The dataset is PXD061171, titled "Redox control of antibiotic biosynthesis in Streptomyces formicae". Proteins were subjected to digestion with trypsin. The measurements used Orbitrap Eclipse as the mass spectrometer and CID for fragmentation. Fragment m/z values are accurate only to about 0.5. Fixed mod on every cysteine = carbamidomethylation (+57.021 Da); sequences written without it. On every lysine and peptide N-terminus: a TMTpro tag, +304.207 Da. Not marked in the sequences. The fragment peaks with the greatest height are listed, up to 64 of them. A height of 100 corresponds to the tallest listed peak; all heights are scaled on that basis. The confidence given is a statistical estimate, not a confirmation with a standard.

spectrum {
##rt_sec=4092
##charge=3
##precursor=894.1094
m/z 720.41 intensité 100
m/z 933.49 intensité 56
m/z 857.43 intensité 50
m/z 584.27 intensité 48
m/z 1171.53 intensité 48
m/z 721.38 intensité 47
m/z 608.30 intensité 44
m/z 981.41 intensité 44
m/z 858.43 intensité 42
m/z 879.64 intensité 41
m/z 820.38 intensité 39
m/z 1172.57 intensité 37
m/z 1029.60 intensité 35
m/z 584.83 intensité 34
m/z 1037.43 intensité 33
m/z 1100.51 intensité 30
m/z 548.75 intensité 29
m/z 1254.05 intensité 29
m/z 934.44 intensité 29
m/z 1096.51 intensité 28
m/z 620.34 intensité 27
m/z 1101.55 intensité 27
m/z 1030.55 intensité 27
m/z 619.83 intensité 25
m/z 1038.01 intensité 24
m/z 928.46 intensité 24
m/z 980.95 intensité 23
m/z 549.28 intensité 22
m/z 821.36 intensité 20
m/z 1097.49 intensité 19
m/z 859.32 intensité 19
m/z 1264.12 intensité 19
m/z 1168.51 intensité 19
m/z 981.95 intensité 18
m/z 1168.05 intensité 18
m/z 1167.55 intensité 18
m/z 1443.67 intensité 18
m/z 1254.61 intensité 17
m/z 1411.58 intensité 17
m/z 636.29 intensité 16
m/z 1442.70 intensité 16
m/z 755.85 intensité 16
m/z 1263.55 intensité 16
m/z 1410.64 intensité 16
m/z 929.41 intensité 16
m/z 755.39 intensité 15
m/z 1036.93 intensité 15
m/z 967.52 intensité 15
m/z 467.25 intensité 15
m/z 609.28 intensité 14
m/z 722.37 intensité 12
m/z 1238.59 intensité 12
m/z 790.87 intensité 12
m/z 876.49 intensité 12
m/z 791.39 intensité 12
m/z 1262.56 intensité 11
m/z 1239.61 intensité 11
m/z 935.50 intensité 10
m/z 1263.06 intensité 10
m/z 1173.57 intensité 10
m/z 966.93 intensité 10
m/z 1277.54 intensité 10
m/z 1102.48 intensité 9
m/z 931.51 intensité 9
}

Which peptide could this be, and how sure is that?
TSDPDIYAAGDVAATAHPLYGDR, probability 99%

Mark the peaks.
720.41 (y(6)), 857.43 (y(7)), 928.46 (y(8)), 1100.51 (y(10)), 1171.53 (y(11)), 636.29 (y(12)^2), 1442.70 (y(14)), 1037.43 (y(20)^2), 608.30 (b(3)), 820.38 (b(5)), 933.49 (b(6)), 1096.51 (b(7)), 584.27 (b(8)^2), 1238.59 (b(9)), 1410.64 (b(11)), 755.85 (b(12)^2), 790.87 (b(13)^2), 981.41 (b(17)^2), 1168.05 (b(20)^2), 1254.05 (b(22)^2), 1029.60 (b(18)^2 or y(9)), 609.28 (b(3)+i), 721.38 (y(6)+i), 821.36 (b(5)+i), 929.41 (y(8)+i), 934.44 (b(6)+i), 1097.49 (b(7)+i), 1172.57 (y(11)+i), 1239.61 (b(9)+i), 1411.58 (b(11)+i), 1443.67 (y(14)+i)

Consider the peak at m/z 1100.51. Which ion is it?
The ion y(10) gives the peak at m/z 1100.51; it corresponds to the last 10 residues (ATAHPLYGDR), charge 1+.